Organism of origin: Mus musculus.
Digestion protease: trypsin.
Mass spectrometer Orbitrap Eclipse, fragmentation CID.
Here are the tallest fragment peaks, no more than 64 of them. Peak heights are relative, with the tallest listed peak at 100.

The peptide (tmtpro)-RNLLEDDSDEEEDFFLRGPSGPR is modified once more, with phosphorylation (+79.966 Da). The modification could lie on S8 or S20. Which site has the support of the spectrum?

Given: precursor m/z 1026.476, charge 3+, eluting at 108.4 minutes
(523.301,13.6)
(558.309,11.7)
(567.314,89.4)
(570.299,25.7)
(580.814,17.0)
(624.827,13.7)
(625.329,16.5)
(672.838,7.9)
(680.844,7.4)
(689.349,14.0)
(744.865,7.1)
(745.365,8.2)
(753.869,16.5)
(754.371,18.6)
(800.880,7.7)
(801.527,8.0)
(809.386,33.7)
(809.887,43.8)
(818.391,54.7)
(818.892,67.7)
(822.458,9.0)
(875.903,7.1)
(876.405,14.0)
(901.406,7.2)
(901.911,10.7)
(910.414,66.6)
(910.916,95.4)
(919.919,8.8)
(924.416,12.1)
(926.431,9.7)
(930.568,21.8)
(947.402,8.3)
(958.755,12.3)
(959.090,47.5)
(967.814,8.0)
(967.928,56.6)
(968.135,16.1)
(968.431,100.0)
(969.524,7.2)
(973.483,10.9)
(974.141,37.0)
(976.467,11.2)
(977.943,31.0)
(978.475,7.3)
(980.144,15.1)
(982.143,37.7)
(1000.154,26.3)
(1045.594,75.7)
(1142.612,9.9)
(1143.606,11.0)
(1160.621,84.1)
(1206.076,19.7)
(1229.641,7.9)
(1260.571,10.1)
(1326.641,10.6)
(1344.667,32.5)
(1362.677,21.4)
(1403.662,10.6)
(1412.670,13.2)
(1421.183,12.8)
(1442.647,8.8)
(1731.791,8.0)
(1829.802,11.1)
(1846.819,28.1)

Result: site S8, (tmtpro)-RNLLEDDS(ph)DEEEDFFLRGPSGPR. Take y10^2 at 567.314, y6 at 570.299 and y14^2 at 818.391: this evidence fits S8 and not S20.

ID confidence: almost certain, 99%
Explained peaks:
b6^2: 523.30
y10-H2O^2: 558.31
y10^2: 567.31
y6: 570.30
b7^2: 580.81
y11^2: 624.83
y11^2+i: 625.33
b9-H3PO4^2: 672.84
y12^2: 689.35
y13-H2O^2: 744.87
y13-H2O^2+i: 745.37
y13^2: 753.87
y13^2+i: 754.37
b4: 801.53
y14-H2O^2: 809.39
y14-H2O^2+i: 809.89
y14^2: 818.39
y14^2+i: 818.89
y8-NH3: 822.46
y15^2: 875.90
y15^2+i: 876.41
y16-H3PO4^2: 910.41
y16-H3PO4^2+i: 910.92
b5: 930.57
y17-H3PO4^2: 967.93
y17-H3PO4^2+i: 968.43
y9-NH3: 969.52
b6: 1045.59
b7-H2O: 1142.61
b7-NH3: 1143.61
b7: 1160.62
b8-H3PO4: 1229.64
b9-H3PO4: 1344.67
b9: 1442.65
b12-H3PO4: 1731.79
b13-H3PO4: 1846.82